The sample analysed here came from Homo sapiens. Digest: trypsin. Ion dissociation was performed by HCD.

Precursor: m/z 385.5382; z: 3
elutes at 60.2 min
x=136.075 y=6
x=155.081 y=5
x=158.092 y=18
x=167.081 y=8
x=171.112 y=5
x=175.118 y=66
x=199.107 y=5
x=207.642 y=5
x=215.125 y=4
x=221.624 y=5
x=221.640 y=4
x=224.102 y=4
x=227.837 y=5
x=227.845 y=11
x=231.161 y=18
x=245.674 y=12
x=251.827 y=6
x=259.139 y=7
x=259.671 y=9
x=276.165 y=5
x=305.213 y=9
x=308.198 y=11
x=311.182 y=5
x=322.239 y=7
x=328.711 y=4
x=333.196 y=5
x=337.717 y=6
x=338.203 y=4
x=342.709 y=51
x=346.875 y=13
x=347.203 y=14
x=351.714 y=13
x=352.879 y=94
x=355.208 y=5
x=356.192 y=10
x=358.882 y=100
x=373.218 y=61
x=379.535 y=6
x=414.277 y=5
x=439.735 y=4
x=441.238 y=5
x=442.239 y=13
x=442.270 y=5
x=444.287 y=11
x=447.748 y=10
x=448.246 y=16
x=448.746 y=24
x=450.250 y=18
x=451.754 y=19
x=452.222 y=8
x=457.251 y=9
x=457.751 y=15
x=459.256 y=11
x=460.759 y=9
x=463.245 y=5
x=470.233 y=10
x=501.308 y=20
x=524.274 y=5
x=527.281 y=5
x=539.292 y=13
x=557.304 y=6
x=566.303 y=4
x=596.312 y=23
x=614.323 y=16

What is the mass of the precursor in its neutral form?
With 1.00728 as the proton mass, (m/z − 1.00728) × 3 = 1153.593 Da.

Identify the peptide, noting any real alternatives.
1. (+304.21)-RGPS(+79.97)PTR [almost certain]

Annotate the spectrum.
parent-H3PO4^3	352.879
y1	175.118
y3	373.218
b4-H3PO4^2	342.709
y6-H3PO4	596.312
b2-NH3	501.308
y1-NH3	158.092
b1^2	231.161
y4-H3PO4	442.239
y5-H3PO4	539.292
b3^2	308.198
y3-NH3	356.192
tag ion	305.213
b2^2	259.671
y2-NH3	259.139
parent-H2O^3	379.535
int(GP)	155.081
y2	276.165
int(PT-CO)	171.112
y3-H2O	355.208
y4-H3PO4^2	221.624
int(PT)	199.107

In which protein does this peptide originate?
Zinc finger protein 516 (ZNF516, Q92618), residues 13 to 19.

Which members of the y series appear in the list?
y1, y2 and y3.